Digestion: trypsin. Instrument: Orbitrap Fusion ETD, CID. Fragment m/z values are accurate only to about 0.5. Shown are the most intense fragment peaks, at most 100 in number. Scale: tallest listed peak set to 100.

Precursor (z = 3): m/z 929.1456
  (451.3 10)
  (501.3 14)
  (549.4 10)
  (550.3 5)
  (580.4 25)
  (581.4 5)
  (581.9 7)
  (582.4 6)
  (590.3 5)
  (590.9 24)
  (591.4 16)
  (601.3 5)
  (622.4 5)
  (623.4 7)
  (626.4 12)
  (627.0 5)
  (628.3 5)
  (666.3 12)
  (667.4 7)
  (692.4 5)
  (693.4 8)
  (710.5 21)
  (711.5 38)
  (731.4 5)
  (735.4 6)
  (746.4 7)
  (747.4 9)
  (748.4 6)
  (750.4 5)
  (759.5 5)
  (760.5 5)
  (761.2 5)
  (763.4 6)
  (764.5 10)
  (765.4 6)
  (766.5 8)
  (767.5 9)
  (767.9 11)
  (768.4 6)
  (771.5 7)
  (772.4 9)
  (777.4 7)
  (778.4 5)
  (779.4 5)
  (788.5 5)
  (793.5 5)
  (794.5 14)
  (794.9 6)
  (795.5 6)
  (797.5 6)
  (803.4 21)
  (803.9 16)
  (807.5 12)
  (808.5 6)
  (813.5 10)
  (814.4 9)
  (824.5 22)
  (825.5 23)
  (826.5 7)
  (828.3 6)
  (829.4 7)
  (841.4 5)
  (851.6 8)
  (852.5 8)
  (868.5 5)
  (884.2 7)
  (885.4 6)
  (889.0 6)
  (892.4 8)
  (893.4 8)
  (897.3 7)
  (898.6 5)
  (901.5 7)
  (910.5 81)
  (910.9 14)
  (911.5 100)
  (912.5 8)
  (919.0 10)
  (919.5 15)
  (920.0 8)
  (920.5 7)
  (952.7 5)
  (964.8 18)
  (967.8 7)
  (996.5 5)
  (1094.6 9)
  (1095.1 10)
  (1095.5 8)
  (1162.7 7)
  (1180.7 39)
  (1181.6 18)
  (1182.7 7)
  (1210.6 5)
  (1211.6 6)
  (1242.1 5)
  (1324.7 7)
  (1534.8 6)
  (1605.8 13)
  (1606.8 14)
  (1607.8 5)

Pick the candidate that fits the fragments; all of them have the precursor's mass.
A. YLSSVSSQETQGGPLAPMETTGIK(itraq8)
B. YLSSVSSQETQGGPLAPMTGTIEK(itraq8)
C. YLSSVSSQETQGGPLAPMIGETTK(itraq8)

B, sequence YLSSVSSQETQGGPLAPMTGTIEK(itraq8). The b and y ion matches total 16 for A, 20 for B and 16 for C.

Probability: 0.99
Fragment ions: y2 (580.4), y3 (693.4), y4 (794.5), y5 (851.6), y6 (952.7), y8 (1180.7), y8++ (590.9), y9++ (626.4), y13++ (788.5), b11 (1210.6), b13 (1324.7), b14++ (711.5), b15 (1534.8), b15++ (767.9), b16 (1605.8), b16++ (803.4), b20++ (996.5), y8-H2O (1162.7), b22-H2O++ (1094.6), a8 (824.5), y1 or b4 (451.3), y14++ or b8 (852.5), y2 isotope (581.4), y8 isotope (1181.6), b16 isotope (1606.8)